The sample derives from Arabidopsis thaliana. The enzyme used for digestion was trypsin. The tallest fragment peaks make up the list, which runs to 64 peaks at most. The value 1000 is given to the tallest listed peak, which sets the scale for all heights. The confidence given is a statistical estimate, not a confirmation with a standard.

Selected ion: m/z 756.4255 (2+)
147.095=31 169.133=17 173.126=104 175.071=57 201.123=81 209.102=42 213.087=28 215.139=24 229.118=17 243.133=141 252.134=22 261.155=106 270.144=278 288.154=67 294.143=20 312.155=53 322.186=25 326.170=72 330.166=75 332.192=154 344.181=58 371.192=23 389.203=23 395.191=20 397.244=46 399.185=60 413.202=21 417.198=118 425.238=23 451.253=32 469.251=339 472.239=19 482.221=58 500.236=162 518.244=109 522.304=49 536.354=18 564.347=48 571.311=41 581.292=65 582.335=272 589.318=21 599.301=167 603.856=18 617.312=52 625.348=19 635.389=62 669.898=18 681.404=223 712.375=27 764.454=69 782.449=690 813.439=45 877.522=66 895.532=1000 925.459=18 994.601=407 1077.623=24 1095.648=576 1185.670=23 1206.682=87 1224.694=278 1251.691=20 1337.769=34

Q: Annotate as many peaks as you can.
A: 261.155 y3; 332.192 y4; 469.251 y5; 582.335 y6; 681.404 y7; 782.449 y8; 895.532 y9; 994.601 y10; 1095.648 y11; 1224.694 y12; 1337.769 y13; 175.071 b2; 288.154 b3; 417.198 b4; 518.244 b5; 617.312 b6; 1251.691 b12; 877.522 y9-18; 1206.682 y12-18; 270.144 b3-18; 399.185 b4-18; 500.236 b5-18; 599.301 b6-18; 813.439 b8-18; 389.203 a4; 589.318 a6; 173.126 SL-28 internal; 201.123 SL internal; 209.102 HA internal; 215.139 LT internal; 243.133 LE internal; 312.155 SLE-18 internal; 322.186 LHA internal; 326.170 LET-18 internal; 330.166 SLE internal; 344.181 LET internal

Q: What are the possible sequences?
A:
* SSLETVLTVLHAGGK, probability 0.99

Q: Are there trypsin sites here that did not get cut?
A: No missed cleavages.

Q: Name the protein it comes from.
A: DNA gyrase subunit B, mitochondrial (GYRBM, Q94BZ7), residues 174 to 188 (shared; other genes: 7).

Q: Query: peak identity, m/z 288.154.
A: It is b3 at m/z 288.154: the first 3 residues (SSL), charge 1+.

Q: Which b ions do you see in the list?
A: b2, b3, b4, b5, b6 and b12.